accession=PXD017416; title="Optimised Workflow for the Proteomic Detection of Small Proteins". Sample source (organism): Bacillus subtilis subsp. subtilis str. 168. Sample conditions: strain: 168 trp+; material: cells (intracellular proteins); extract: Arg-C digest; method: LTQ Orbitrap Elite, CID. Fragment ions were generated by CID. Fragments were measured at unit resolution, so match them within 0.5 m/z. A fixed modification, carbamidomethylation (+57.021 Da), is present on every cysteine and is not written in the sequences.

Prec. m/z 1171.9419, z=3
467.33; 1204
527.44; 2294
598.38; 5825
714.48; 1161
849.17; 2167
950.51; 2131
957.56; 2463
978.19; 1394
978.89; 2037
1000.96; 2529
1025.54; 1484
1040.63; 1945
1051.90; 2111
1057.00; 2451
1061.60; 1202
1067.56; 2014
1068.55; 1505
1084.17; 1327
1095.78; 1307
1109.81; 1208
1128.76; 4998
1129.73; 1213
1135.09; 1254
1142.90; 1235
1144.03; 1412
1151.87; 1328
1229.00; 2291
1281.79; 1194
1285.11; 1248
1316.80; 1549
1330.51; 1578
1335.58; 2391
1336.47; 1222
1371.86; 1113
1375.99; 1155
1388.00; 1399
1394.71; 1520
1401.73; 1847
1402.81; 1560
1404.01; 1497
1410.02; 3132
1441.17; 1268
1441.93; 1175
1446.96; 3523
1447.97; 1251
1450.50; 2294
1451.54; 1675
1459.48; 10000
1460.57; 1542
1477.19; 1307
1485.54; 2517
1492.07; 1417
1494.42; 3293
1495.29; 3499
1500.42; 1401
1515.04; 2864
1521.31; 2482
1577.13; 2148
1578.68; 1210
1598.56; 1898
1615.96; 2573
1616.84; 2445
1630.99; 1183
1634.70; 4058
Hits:
1. AVEQAELNGLNDFLTGPNAIAFSTEDVVAPAKVL 90%
Modified residues: none
Molecular formula: C157H249N39O52
Calculated monoisotopic mass: 3512.8039 Da
Error: -0.0 ppm
Bonds covered: 14 of 33
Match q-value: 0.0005
Measured neutral mass: 3512.804 Da
Peptide ends: one end was not made by the enzyme
Peak identities:
y5 527.44
y6 598.38
y19 2+ 950.51
b19 2+ 978.19
y20 2+ 1000.96
b10 1025.54
y10 1040.63
b22 2+ 1144.03
y12 or b24-H2O 2+ 1229.00
y26 2+ 1330.51
y13 1375.99
b13 1401.73
b13 13C 1402.81
y14 1446.96
y14 13C 1447.97
b29-H2O 2+ 1485.54
b29 2+ 1494.42
b14 1515.04
b31 2+ 1578.68
b15 1615.96
b15 13C 1616.84
y16 1630.99